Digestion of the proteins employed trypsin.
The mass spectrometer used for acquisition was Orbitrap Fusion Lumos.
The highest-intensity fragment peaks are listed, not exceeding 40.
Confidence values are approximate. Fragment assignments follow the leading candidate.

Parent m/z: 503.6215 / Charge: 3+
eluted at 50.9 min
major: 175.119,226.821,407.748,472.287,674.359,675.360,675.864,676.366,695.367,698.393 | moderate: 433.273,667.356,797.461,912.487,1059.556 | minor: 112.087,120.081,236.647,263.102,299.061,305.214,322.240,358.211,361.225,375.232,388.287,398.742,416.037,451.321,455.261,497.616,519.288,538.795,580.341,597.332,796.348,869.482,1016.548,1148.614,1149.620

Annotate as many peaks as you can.
112.087 -> imm(R-NH3); 120.081 -> imm(F); 175.119 -> y1; 236.647 -> y4^2+; 263.102 -> int(FD); 305.214 -> cleaved tag; 358.211 -> y6^2+; 375.232 -> y3; 398.742 -> y7-H2O^2+; 407.748 -> y7^2+; 433.273 -> b1; 455.261 -> y4-NH3; 472.287 -> y4; 497.616 -> prec-H2O^3+; 519.288 -> b6^2+; 538.795 -> y9^2+; 580.341 -> b2; 695.367 -> b3; 698.393 -> y6-NH3; 797.461 -> y7-NH3; 912.487 -> y8-NH3; 1059.556 -> y9-NH3

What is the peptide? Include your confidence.
[+304.2071]-QFDVSRPSLR - confident